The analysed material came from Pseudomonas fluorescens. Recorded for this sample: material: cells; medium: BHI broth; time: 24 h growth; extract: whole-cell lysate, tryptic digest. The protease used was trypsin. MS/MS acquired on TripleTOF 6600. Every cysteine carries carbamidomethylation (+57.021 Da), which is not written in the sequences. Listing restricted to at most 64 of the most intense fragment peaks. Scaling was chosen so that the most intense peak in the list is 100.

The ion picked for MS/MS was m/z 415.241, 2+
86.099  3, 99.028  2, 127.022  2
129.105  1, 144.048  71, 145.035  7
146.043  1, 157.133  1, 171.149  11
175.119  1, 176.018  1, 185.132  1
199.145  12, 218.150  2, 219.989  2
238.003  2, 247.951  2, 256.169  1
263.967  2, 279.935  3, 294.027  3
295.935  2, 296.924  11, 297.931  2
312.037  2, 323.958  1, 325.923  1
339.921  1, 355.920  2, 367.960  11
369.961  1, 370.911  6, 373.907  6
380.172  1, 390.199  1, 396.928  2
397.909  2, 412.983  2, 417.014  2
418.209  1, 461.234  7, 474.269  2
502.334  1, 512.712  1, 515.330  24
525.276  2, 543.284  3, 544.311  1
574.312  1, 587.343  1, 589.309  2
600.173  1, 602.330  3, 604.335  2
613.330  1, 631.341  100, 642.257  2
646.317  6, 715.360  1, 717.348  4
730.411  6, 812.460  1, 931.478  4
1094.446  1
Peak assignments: 171.15 = a2; 199.15 = b2; 218.15 = y2; 256.17 = b3; 390.20 = y4; 461.23 = y5; 613.33 = y7-H2O; 631.34 = y7; 730.41 = y8
Putative IDs:
1. VVGIAGDAK (0.99)
Theoretical neutral mass: 828.4705 Da
Explained intensity: 39%
Bond coverage: 6 of 8
Protein: Aspartyl/glutamyl-tRNA(Asn/Gln) amidotransferase subunit B (gatB, A0A2N1EG13)
Taxon: Pseudomonas fluorescens
Precursor neutral mass: 828.467 Da